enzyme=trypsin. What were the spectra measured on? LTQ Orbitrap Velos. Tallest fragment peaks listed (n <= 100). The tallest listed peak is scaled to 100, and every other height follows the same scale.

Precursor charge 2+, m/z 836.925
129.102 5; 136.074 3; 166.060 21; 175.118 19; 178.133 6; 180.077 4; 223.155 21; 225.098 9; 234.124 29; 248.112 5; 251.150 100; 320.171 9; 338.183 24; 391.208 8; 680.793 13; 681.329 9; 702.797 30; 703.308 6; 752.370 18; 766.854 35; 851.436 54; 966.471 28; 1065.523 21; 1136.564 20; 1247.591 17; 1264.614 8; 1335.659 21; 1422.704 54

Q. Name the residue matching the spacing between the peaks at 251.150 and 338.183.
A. The residue mass of serine (S) is 87.032, which matches the gap of 87.033.

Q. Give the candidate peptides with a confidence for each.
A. LHSAQAVDVASASNFR (very high)

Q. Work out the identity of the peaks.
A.
y1 175.118
a2 223.155
internal HS 225.098
b2 251.150
b3-H2O 320.171
b3 338.183
b4-H2O 391.208
y6 681.329
y7 752.370
y8 851.436
y9 966.471
y10 1065.523
y11 1136.564
y12-NH3 1247.591
y12 1264.614
y13 1335.659
y14 1422.704

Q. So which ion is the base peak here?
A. The signal at m/z 251.150 is annotated b2: the first 2 residues (LH), charge 1+.

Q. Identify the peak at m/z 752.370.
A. The m/z 752.370 peak is y7, meaning the last 7 residues (ASASNFR), charge 1+.

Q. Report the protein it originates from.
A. Aminopeptidase B (RNPEP, Q9H4A4), residues 17 to 32.

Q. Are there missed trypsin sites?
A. Missed cleavages: none.